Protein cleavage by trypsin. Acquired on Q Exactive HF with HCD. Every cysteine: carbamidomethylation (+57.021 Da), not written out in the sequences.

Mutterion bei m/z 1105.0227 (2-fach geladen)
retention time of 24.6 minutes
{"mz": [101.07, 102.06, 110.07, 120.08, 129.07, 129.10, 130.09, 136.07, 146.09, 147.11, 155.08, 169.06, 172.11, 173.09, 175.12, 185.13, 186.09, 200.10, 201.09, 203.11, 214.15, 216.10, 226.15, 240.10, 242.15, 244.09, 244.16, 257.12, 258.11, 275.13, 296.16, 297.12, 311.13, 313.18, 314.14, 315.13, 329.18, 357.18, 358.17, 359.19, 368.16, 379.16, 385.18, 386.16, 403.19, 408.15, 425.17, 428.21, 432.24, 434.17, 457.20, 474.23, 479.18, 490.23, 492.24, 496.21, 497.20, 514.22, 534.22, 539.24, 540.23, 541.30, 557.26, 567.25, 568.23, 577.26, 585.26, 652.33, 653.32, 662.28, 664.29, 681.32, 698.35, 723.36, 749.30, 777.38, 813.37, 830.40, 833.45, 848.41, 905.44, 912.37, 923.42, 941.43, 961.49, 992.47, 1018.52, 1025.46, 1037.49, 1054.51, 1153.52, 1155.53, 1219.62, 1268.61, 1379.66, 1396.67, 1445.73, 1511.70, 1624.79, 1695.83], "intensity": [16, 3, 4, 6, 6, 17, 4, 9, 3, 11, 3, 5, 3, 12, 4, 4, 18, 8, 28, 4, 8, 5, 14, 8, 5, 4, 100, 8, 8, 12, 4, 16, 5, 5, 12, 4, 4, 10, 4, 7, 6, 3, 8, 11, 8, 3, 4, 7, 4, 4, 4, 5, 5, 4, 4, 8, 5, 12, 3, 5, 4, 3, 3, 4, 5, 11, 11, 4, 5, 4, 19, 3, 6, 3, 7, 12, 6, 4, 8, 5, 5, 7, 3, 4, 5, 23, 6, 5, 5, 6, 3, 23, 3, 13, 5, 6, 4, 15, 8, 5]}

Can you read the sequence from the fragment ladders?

The precursor at m/z 1105.0227, charge 2+, has a neutral mass of 2208.031 Da.

y series from the C-terminal end, starting value H2O + H+ (19.018):
y1 147.11: +128.09 = K
y2 244.16: +97.05 = P
y3 359.19: +115.03 = D
y4 490.23: +131.04 = M
y5 577.26: +87.03 = S
y6 664.29: +87.03 = S
y7 777.38: +113.09 = L/I
y8 905.44: +128.06 = Q
y9 992.47: +87.03 = S
y10 1155.53: +163.06 = Y
y11 1268.61: +113.08 = L/I
y12 1396.67: +128.06 = Q
y13 1511.70: +115.03 = D
y14 1624.79: +113.09 = L/I
y15 1695.83: +71.04 = A
Delta mass, final y ion to intact peptide (MH+): 513.21 = an unassigned stretch

From the N-terminus, the b series, with one proton (1.007) as its origin:
b2 201.09: +200.08 = a gap (could be A + E, in either order)
b3 258.11: +57.02 = G
b4 386.16: +128.05 = Q
b5 514.22: +128.06 = Q
b6 585.26: +71.04 = A
b7 698.35: +113.09 = L/I
b8 813.37: +115.02 = D
b9 941.43: +128.06 = Q
b10 1054.51: +113.08 = L/I

Partial sequence: <gap 200.08>GQQALDQLYSQLSSMDPK. L = Leu or Ile.

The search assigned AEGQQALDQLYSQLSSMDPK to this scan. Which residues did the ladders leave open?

200.08 Da is AE, whose residues add up to 200.080.
Whole peptide: calculated 2208.037 Da, measured 2208.031.

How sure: near certain, 99%
Peak annotations: 101.07 = imm Q, 102.06 = imm E, 129.10 = y1-H2O+, 130.09 = y1-NH3+, 136.07 = imm Y, 147.11 = y1+, 172.11 = QA-CO internal, 173.09 = a2+, 185.13 = AL internal, 186.09 = GQ internal, 200.10 = QA internal, 201.09 = b2+, 214.15 = QL-CO internal, 216.10 = SQ internal, 226.15 = y2-H2O+, 240.10 = b3-H2O+, 242.15 = QL internal, 244.09 = DQ internal, 244.16 = y2+, 257.12 = QQ internal, 258.11 = b3+, 297.12 = EGQ-H2O internal, 313.18 = QAL internal, 314.14 = GQQ internal, 315.13 = EGQ internal, 329.18 = SQL internal, 357.18 = LDQ internal, 358.17 = a4+, 359.19 = y3+, 368.16 = b4-H2O+, 379.16 = YSQ internal, 385.18 = GQQA internal, 386.16 = b4+, 428.21 = QALD internal, 490.23 = y4+, 492.24 = QLYS internal, 496.21 = b5-H2O+, 497.20 = b5-NH3+, 514.22 = b5+, 557.26 = a6+, 567.25 = b6-H2O+, 568.23 = b6-NH3+, 577.26 = y5+, 585.26 = b6+, 664.29 = y6+, 681.32 = b7-NH3+, 698.35 = b7+, 777.38 = y7+, 813.37 = b8+, 848.41 = y15++, 905.44 = y8+, 923.42 = b9-H2O+, 941.43 = b9+, 992.47 = y9+, 1037.49 = b10-NH3+, 1054.51 = b10+, 1155.53 = y10+, 1268.61 = y11+, 1396.67 = y12+, 1511.70 = y13+, 1624.79 = y14+, 1695.83 = y15+